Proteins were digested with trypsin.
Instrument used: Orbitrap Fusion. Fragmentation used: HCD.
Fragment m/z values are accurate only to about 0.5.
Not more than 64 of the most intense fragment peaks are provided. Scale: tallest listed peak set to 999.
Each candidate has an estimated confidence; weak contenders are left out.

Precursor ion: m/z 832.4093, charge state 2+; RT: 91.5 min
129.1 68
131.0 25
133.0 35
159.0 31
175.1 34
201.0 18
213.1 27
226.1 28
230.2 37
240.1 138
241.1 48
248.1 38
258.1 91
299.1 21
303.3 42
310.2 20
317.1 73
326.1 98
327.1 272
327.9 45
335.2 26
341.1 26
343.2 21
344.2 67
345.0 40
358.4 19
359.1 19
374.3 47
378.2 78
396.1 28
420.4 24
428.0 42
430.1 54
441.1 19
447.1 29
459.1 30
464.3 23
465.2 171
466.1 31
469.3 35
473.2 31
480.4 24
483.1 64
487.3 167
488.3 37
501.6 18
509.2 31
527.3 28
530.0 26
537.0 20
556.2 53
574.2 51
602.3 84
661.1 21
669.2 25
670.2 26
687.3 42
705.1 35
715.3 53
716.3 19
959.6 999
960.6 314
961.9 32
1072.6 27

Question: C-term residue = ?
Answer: Arginine (R).

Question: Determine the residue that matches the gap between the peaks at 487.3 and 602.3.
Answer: The separation is 115.0, consistent with aspartate (D) at residue mass 115.0.

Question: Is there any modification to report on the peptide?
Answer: Yes. Reportable: carbamidomethylation on C4.

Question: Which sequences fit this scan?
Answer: EQSC[+57.0215]SIPFLDLAQR [0.99]

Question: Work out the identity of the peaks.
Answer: y1+ +R 175.1; y2+ +Q 303.3; y3+ +A 374.3; y4+ +L 487.3; y5+ +D 602.3; y6+ +L 715.3; y8+ +PF 959.6; y9+ +I 1072.6; b2+ +EQ 258.1; b6+ 705.1; y4-H2O+ 469.3; b2-H2O+ 240.1; b3-H2O+ 327.1; b5-H2O+ 574.2; b6-H2O+ 687.3; a2+ 230.2; a3+ 317.1; y6+ M+1 716.3; y8+ M+1 960.6

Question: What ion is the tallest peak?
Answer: Assignment for m/z 959.6: y8+, i.e. the last 8 residues (PFLDLAQR), charge 1+.

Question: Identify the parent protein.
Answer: NAD(P)H-dependent oxidoreductase subunit E (HKX05_02215, A0A147J9Y1, Sphingomonas sanguinis), residues 42 to 55 (not unique: other genes encoding it, 1).

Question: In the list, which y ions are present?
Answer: y1, y2, y3, y4, y5, y6, y8 and y9.